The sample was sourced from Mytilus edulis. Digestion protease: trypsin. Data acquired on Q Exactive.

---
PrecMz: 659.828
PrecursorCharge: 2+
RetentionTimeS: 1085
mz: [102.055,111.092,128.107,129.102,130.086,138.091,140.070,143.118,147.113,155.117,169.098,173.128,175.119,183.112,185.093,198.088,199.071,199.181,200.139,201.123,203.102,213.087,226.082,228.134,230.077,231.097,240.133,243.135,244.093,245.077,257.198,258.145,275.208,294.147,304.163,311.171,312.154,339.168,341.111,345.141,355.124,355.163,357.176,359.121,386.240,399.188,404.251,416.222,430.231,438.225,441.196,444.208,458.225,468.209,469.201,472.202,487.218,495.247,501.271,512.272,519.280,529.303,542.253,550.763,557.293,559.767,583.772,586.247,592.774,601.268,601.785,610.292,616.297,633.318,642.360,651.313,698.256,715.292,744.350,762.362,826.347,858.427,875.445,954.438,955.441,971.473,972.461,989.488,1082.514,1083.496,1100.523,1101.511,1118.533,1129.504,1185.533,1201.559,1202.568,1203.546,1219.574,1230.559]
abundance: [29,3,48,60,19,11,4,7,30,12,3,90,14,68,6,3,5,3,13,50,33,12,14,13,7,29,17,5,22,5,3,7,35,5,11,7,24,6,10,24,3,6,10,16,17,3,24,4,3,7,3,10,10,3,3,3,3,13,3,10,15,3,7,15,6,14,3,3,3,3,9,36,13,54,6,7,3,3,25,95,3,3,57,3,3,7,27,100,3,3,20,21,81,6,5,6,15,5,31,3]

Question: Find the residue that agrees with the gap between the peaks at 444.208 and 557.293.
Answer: Between the peaks lies a gap of 113.085, matching leucine or isoleucine (L/I), for which the residue mass is 113.084.

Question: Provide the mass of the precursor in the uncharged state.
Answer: Mass (neutral) 1317.641 Da, computed as (m/z − 1.00728) × 2.

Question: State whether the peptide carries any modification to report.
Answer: No, none.

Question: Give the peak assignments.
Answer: 989.488 -> y8+, 762.362 -> y6+, 173.128 -> a2+, 1118.533 -> y9+, 183.112 -> b2-H2O+, 129.102 -> y1-H2O+, 875.445 -> y7+, 633.318 -> y5+, 201.123 -> b2+, 610.292 -> y10++, 275.208 -> y2+, 203.102 -> internal TE-CO, 1219.574 -> y10+, 147.113 -> y1+, 231.097 -> internal TE, 102.055 -> Imm-E, 972.461 -> y8-NH3+, 744.350 -> y6-H2O+, 345.141 -> internal TEN, 404.251 -> y3+, 312.154 -> b3-H2O+, 244.093 -> internal EN, 1101.511 -> y9-NH3+, 1100.523 -> y9-H2O+, 130.086 -> y1-NH3+, 240.133 -> internal EK-H2O, 386.240 -> y3-H2O+, 359.121 -> internal END, 519.280 -> y4+, 550.763 -> y9-H2O++, 226.082 -> internal EN-H2O, 559.767 -> y9++, 228.134 -> internal NL, 495.247 -> y8++, 616.297 -> y5-NH3+, 200.139 -> internal NL-CO, 213.087 -> internal TE-H2O, 444.208 -> b4+, 458.225 -> internal TENL, 357.176 -> internal ENL, 341.111 -> internal END-H2O, 601.785 -> y10-NH3++, 438.225 -> y7++, 230.077 -> internal ND, 971.473 -> y8-H2O+, 651.313 -> precursor-NH3++, 258.145 -> internal EK, 339.168 -> internal ENL-H2O, 557.293 -> b5+, 1201.559 -> y10-H2O+, 243.135 -> internal LE, 245.077 -> internal DE, 858.427 -> y7-NH3+, 472.202 -> internal LEND, 257.198 -> y2-H2O+, 501.271 -> y4-H2O+

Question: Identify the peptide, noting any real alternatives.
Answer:
1) VTENLENDEKK - 99%